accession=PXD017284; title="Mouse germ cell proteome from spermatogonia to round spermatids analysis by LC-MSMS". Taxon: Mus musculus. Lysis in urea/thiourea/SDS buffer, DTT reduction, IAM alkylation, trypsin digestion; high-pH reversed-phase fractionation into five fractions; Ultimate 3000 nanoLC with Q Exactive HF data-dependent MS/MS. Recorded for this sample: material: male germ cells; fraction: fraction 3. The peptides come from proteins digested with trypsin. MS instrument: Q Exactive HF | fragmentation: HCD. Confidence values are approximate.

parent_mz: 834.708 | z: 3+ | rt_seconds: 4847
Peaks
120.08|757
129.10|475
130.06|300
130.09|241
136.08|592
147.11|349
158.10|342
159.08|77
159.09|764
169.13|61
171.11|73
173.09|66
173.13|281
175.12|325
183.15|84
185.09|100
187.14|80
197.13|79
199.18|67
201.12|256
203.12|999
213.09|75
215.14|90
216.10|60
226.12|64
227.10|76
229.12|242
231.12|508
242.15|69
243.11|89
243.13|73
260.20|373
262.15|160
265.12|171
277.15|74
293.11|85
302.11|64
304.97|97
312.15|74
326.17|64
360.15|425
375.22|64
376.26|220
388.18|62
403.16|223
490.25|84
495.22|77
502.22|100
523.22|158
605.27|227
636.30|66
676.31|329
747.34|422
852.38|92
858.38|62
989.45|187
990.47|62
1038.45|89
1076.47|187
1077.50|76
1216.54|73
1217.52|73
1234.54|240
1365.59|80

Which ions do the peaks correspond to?
147.11: y1; 260.20: y2; 375.22: y3; 490.25: y4; 605.27: y5; 676.31: y6; 747.34: y7; 989.45: y9; 495.22: y9++; 1076.47: y10; 1234.54: y12; 1365.59: y13; 990.47: y18++; 231.12: b2; 360.15: b3; 523.22: b4; 636.30: b5; 852.38: b7; 1038.45: b8; 129.10: y1-H2O; 130.09: y1-NH3; 858.38: y8-NH3; 1216.54: y12-H2O; 1217.52: y12-NH3; 203.12: a2; 159.08: int GT; 187.14: int LT-CO; 197.13: int LT-H2O; 201.12: int VE-CO; 215.14: int LT; 229.12: int VE; 243.11: int NQ; 265.12: int EY-CO; 277.15: int YL; 293.11: int EY; 403.16: int TDW; 502.22: int TDWV; 136.08: imm(Y); 159.09: imm(W)

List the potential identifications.
MVEYLTDWVMGTSNQAADDDIK
Confidence: secure

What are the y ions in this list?
y1, y2, y3, y4, y5, y6, y7, y9, y10, y12, y13 and y18.

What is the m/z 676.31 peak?
At m/z 676.31: y6, corresponding to the last 6 residues (ADDDIK), charge 1+.